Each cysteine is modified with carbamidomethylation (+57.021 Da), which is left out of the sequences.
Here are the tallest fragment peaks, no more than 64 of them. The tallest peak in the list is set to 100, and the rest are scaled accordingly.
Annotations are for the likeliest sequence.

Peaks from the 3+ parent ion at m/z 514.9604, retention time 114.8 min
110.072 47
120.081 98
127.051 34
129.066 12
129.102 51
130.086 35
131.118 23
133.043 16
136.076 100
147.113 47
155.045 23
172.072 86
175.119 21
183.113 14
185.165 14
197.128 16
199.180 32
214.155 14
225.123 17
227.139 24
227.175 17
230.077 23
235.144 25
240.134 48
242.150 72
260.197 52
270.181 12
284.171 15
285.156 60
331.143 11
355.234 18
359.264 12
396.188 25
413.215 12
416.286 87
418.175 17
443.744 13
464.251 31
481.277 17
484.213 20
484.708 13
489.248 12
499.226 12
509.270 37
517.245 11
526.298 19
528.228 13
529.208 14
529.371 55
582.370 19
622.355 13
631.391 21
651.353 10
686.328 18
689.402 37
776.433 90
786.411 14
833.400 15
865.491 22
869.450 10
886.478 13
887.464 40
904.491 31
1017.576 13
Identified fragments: {"y1": 147.113, "y2": 260.197, "y3": 359.264, "y4": 416.286, "y5": 529.371, "y6": 689.402, "y7": 776.433, "y8": 904.491, "y9": 1017.576, "b2": 172.072, "b3": 285.156, "b4": 413.215, "b5": 526.298, "y1-18": 129.102, "y1-17": 130.086, "y8-18": 886.478, "y8-17": 887.464, "y8-18(2+)": 443.744, "b2-17": 155.045, "b4-17": 396.188, "b5-17": 509.270, "b6-17": 622.355, "int LL-28": 199.180, "int LQ-28": 214.155, "int LL": 227.175, "int LQ": 242.150, "int LGV": 270.181, "int CLG": 331.143, "int LQL": 355.234, "int SCLG": 418.175, "imm C(cam)": 133.043}
Ranking: {"GNLQLLQSCLGVLK": "99%"}
PTMs: only the fixed ones
Chemical formula: C67H119N19O20S
Bonds covered: 12 of 13
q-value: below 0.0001
Residues the ladder does not order: G1-N2

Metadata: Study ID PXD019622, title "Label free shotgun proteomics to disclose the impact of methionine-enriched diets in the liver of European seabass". This sample is of Dicentrarchus labrax origin. Experimental condition: material: liver; time: 85 days of feeding. The digestion used trypsin. Mass spectrometer used: Q Exactive.